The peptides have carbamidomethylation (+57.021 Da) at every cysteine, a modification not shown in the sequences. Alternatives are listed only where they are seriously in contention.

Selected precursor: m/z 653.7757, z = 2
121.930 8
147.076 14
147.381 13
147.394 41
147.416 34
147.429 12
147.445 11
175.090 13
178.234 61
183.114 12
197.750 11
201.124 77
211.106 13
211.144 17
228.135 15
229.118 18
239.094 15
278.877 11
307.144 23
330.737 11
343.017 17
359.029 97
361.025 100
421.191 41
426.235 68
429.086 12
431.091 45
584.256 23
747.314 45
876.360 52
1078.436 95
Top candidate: EVAMEYYNCK, near certain, 99%
Monoisotopic mass: 1305.5370 Da | Bond coverage: 6 of 9 | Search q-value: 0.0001 | Precursor neutral mass: 1305.537 Da | Stretches of unproven order: E1-V2, A3-M4, C9-K10
What each peak is:
121.930 8 ?
147.076 14 ?
147.381 13 ?
147.394 41 ?
147.416 34 ?
147.429 12 ?
147.445 11 ?
175.090 13 ?
178.234 61 ?
183.114 12 ?
197.750 11 ?
201.124 77 a2
211.106 13 b2-H2O
211.144 17 ?
228.135 15 ?
229.118 18 b2
239.094 15 ?
278.877 11 ?
307.144 23 y2
330.737 11 ?
343.017 17 ?
359.029 97 ?
361.025 100 ?
421.191 41 y3
426.235 68 ?
429.086 12 ?
431.091 45 ?
584.256 23 y4
747.314 45 y5
876.360 52 y6
1078.436 95 y8

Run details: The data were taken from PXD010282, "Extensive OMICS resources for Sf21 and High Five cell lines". Species in the dataset: Spodoptera frugiperda and Trichoplusia ni. Sample conditions: strain: High Five; material: cells; extract: tryptic peptides, high pH reversed-phase prefractionated; method: MaxQuant Andromeda peak list, HCD FTMS. Protease: trypsin. Fragment m/z values are singly charged equivalents where a charge could be assigned, and as recorded otherwise.